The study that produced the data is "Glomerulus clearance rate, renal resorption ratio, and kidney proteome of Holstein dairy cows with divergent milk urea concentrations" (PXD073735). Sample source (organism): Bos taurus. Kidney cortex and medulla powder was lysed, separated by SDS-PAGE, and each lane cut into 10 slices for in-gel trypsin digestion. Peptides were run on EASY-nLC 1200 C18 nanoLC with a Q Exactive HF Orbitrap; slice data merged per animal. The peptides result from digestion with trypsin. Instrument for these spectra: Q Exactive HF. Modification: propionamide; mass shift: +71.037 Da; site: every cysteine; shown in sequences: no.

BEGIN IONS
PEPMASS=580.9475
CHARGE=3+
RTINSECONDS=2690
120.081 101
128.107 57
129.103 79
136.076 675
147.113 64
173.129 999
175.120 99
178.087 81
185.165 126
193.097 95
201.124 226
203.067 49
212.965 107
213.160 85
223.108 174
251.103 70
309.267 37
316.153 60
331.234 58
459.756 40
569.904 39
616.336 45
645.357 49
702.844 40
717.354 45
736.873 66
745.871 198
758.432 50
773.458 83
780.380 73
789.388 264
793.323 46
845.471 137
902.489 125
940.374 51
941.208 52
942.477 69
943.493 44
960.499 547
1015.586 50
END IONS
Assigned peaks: 175.120 [y1]; 645.357 [y5]; 773.458 [y6]; 902.489 [y7]; 1015.586 [y8]; 616.336 [y10 2+]; 717.354 [y12 2+]; 745.871 [y13 2+]; 789.388 [y14 2+]; 251.103 [b2]; 736.873 [y13-H2O 2+]; 780.380 [y14-H2O 2+]; 223.108 [a2]; 136.076 [imm. Y]
First choice: YSGSDDTIEKEDLLR
Estimated confidence: secure, 99%
Also possible: n/a
Modifications: none | Formula: C73H117N19O30 | Theoretical neutral mass: 1739.8214 Da | Precursor error: -0.4 ppm | Matched intensity: 38% | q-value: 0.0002 | Stretches of unproven order: S4-D5, D6-T7, E11-L14